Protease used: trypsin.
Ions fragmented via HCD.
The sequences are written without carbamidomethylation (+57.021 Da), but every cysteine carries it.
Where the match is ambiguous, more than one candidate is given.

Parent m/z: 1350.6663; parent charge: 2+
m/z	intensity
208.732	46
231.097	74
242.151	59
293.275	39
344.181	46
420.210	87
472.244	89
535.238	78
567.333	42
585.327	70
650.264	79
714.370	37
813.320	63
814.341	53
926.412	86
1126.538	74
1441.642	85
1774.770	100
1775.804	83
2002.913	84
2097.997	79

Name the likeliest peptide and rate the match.
TELQLIDITEDGFVSLLYDN[+0.9840]GDTK - firm

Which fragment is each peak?
- b4, 472.244
- y4, 420.210
- y8, 926.412
- y18, 2002.913
- y19-H2O, 2097.997
- y6, 650.264
- y5, 535.238
- b2, 231.097
- y10, 1126.538
- b5, 585.327
- y7, 813.320
- int LQ, 242.151
- b3, 344.181

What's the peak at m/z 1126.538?
That peak, m/z 1126.538, is y10: the last 10 residues (SLLYDNGDTK), charge 1+.